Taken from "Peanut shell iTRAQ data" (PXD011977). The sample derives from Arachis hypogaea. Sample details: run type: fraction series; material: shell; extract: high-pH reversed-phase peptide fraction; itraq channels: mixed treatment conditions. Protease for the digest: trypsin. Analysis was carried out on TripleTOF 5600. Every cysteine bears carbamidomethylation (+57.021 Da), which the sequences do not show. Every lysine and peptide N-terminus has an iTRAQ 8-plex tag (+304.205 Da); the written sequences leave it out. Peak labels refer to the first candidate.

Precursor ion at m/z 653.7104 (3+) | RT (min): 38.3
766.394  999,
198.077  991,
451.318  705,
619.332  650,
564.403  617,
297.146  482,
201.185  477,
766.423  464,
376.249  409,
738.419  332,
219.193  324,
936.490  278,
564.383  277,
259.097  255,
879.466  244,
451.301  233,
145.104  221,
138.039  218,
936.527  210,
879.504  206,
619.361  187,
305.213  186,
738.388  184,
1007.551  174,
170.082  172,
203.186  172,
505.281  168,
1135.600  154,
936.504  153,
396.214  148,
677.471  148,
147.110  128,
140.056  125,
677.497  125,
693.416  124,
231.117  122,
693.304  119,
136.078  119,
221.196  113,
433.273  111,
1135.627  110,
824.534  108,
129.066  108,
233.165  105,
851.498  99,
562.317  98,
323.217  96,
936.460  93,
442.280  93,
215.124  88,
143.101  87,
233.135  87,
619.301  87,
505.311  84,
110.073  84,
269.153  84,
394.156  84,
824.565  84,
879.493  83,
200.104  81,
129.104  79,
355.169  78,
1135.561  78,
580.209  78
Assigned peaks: {"y_1 +K": 451.318, "y_2 +L": 564.403, "y_3 +I": 677.497, "y_4 +F": 824.565, "b_1 +A": 376.249, "b_3 +EG": 562.317, "b_4 +G": 619.332, "b_5 +F": 766.394, "b_6 +L": 879.493, "b_7 +G": 936.504, "b_8 +A": 1007.551, "b_9 +Q": 1135.600, "a_6": 851.498, "tag ion": 305.213}
Top hit: AEGGFLGAQFILK
How sure: 0.99
Chemical formula: C78[13C]14H147N21[15N]2O23
Calculated mass: 1958.1451 Da
Error: -18.2 ppm
Share of listed intensity explained: 33%
Bonds covered: 11 of 12
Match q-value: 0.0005
Precursor neutral mass: 1958.109 Da